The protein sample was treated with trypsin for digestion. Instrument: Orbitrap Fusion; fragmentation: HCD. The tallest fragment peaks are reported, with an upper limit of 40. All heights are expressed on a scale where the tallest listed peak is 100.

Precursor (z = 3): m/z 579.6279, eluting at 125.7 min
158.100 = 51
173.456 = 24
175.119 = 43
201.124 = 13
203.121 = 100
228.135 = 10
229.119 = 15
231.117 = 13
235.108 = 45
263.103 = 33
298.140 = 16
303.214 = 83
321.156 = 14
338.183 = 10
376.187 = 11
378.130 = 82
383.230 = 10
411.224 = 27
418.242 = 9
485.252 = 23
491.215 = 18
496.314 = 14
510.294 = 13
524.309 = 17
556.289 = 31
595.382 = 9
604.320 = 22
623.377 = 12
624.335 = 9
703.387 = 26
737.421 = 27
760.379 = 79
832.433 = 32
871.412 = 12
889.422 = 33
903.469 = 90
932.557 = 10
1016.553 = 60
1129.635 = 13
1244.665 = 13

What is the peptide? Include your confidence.
MVDFDLLAEVWDKR - confident

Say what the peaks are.
175.12 (y1), 303.21 (y2), 418.24 (y3), 604.32 (y4), 703.39 (y5), 832.43 (y6), 903.47 (y7), 1016.55 (y8), 1129.64 (y9), 1244.67 (y10), 231.12 (b2), 203.12 (a2), 201.12 (internal DL-CO), 229.12 (internal DL), 235.11 (internal DF-CO), 263.10 (internal DF), 376.19 (internal FDL), 378.13 (internal DFD), 491.22 (internal DFDL)

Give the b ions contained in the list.
b2.

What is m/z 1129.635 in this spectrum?
The peak at m/z 1129.635 belongs to y9, i.e. the last 9 residues (LLAEVWDKR), charge 1+.